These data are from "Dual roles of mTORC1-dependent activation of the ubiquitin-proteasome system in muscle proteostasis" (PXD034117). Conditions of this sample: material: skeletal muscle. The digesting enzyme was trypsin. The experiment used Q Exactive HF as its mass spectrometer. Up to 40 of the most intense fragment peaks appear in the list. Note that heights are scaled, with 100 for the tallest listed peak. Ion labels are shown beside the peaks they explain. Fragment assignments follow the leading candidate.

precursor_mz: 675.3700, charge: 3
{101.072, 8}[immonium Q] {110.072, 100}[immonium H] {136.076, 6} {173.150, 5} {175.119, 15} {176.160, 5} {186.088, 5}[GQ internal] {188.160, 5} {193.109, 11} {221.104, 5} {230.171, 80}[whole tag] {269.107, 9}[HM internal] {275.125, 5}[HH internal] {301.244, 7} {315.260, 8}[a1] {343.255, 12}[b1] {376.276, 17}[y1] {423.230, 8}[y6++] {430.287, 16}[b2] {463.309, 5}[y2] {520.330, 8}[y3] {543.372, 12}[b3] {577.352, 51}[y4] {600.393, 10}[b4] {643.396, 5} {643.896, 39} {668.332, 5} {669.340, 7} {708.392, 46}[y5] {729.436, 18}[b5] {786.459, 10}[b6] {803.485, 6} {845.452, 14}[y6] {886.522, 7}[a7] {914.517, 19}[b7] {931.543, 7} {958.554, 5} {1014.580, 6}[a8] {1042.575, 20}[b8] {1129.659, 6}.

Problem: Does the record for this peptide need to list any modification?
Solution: Yes, namely a TMT 6/10/11-plex tag on the N-terminus and a TMT 6/10/11-plex tag on K15.

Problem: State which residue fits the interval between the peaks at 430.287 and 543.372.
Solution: Between the peaks lies a gap of 113.085, matching leucine or isoleucine (L/I), for which the residue mass is 113.084.

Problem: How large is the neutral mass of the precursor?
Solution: It is 2023.088 Da, since (m/z − 1.00728) × 3 gives that value.

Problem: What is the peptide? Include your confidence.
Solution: (+229.16)-LSIGEGQQHHMGGSK(+229.16)
Confidence in the match: 0.90

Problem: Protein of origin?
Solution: Fibrinogen gamma chain (Fgg, Q8VCM7), residues 417 to 431.

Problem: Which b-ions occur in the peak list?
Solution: b1, b2, b3, b4, b5, b6, b7 and b8.